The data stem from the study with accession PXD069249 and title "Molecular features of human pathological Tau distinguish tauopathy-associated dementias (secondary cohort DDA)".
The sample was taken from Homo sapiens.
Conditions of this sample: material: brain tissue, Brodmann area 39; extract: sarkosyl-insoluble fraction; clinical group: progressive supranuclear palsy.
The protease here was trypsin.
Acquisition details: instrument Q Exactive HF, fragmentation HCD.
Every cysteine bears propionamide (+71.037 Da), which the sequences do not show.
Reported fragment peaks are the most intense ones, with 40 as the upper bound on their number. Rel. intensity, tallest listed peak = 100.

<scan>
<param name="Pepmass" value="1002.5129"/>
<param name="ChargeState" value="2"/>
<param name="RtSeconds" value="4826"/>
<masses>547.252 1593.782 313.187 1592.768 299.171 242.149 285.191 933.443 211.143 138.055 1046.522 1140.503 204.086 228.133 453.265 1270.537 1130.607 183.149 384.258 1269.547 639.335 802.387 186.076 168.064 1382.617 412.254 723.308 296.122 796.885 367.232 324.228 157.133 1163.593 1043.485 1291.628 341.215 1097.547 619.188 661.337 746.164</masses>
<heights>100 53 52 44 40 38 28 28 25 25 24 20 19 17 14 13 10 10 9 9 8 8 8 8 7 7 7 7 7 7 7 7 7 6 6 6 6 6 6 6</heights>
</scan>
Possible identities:
1) AIGAVPLIQ[Deamidated]GEYMIPCEK: very likely
PTMs: deamidation on Q9 | Chemical formula: C90H146N20O27S2 | Precursor error: +0.2 ppm | Explained intensity: 64% | Bond coverage: 7 of 17 | Protein match: Cathepsin D (CTSD, P07339) | Location: 314-331 | Taxon: Homo sapiens | Neutral mass: 2003.011 Da | Order not fixed by the main ion series: A1-G3, P6-L7, G10-I14, P15-K18
Assignments:
157.133: a2
183.149: internal PL-CO
211.143: internal PL
228.133: internal GAV
242.149: b3
285.191: a4
313.187: b4
324.228: internal PLI
341.215: internal IGAV
384.258: a5
412.254: b5
547.252: y4
639.335: internal PLIQ[Deamidated]GE
796.885: y13^2
1140.503: y9
1269.547: y10
1382.617: y11
1592.768: y13
1593.782: y13 13C